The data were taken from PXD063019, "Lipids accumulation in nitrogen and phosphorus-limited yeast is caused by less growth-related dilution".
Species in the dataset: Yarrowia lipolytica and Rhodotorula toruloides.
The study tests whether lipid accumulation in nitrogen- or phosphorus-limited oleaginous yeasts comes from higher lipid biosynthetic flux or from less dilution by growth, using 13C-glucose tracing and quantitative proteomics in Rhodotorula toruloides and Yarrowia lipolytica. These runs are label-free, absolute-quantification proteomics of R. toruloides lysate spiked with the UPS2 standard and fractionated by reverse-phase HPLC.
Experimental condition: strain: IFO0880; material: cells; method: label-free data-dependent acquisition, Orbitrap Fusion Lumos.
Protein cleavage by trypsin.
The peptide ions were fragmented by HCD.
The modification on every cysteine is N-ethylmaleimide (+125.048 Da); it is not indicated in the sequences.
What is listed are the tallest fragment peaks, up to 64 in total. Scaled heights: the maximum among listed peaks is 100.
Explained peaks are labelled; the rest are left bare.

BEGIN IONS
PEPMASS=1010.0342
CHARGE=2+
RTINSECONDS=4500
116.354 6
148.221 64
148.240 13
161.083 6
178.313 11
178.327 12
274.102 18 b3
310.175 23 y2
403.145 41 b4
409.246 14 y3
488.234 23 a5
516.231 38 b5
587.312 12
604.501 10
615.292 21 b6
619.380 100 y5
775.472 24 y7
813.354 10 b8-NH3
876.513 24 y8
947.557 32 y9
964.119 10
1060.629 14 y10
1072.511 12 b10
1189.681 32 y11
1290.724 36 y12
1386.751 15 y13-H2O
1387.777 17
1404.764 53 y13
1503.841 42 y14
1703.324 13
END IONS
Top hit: SGEEIVNTELATGVPIVYK
Confidence: very strong
Competing matches: -
Error: -1.7 ppm
Explained intensity: 77%
Termini: one end was not made by the enzyme